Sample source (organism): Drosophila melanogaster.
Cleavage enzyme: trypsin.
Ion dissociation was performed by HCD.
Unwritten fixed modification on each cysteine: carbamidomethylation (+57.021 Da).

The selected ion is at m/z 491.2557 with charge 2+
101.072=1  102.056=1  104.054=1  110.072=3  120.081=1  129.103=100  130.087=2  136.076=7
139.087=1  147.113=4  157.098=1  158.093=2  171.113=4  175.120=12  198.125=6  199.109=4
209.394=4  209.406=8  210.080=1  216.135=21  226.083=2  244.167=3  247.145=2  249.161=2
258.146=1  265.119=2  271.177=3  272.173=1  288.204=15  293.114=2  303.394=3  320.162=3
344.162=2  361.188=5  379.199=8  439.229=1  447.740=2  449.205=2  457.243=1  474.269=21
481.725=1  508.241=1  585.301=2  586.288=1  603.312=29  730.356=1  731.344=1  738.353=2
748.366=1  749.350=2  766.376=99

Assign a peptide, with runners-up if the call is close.
SKYEGELR
Assignment confidence: near certain, 99%

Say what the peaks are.
mz,ion
102.056,E immonium
136.076,Y immonium
158.093,y1-NH3
175.120,y1
198.125,b2-H2O
199.109,b2-NH3
216.135,b2
265.119,internal YE-CO
271.177,y2-NH3
288.204,y2
293.114,internal YE
361.188,b3-H2O
379.199,b3
439.229,y7-NH3²⁺
447.740,y7²⁺
457.243,y4-NH3
474.269,y4
508.241,b4
585.301,y5-H2O
586.288,y5-NH3
603.312,y5
748.366,y6-H2O
749.350,y6-NH3
766.376,y6

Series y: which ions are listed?
y1, y2, y4, y5, y6 and y7.

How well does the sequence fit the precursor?
Calculation gives m/z 491.2536, hence an error of +4.2 ppm.

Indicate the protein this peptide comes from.
NADH dehydrogenase [ubiquinone] 1 alpha subcomplex subunit 9, mitochondrial (CG6020-RA, A0A024E3A5), residues 200 to 207; the same sequence is also encoded elsewhere (other genes: 2).

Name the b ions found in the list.
b2, b3 and b4.